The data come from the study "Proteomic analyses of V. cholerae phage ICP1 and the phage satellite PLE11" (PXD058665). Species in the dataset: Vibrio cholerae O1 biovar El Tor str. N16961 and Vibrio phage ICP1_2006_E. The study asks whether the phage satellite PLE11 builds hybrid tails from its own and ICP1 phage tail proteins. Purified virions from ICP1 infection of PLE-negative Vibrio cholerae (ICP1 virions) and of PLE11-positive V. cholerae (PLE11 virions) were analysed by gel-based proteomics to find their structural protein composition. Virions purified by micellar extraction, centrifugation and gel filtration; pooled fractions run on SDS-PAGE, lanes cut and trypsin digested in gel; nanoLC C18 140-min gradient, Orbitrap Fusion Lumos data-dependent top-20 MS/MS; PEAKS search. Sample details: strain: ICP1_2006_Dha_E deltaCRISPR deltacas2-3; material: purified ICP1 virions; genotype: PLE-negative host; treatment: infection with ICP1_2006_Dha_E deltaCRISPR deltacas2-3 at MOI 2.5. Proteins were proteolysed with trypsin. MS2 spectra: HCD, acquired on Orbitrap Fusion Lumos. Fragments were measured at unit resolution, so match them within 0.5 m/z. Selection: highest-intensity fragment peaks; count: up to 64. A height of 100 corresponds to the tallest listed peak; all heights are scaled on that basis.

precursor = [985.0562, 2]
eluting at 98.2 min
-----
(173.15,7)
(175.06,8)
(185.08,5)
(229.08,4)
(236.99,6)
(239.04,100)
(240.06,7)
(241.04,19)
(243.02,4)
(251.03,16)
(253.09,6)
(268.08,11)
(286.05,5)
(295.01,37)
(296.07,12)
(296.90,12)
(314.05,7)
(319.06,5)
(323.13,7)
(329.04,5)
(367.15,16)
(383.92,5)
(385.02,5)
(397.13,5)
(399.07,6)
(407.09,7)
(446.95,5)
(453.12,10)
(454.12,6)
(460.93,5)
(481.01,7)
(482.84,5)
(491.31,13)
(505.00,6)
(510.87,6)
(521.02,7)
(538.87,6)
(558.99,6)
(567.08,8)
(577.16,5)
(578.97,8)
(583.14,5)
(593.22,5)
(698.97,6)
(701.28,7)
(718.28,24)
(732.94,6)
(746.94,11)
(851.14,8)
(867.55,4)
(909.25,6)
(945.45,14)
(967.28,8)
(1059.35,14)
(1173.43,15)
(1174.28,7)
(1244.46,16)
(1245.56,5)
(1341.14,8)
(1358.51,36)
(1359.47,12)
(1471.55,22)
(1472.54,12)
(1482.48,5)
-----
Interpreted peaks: y1+ (175.06) | y3+ (407.09) | y6+ (718.28) | y9+ (945.45) | y10+ (1059.35) | y11+ (1173.43) | y12+ (1244.46) | y13+ (1358.51) | y14+ (1471.55) | b3+ (314.05) | b4+ (385.02) | y6-NH3+ (701.28) | b4-H2O+ (367.15) | b6-H2O+ (593.22) | a2+ (185.08) | a3+ (286.05) | a6+ (583.14) | y11+ isotope (1174.28) | y12+ isotope (1245.56) | y13+ isotope (1359.47) | y14+ isotope (1472.54)
Best hit: VLTALLNANNGGLPLTMTR [very strong, 99%]
PTMs: none; Formula: C85H149N25O26S; Calculated mass: 1968.0826 Da; Error: +7.7 ppm; Explained intensity: 36%; Bond coverage: 11 of 18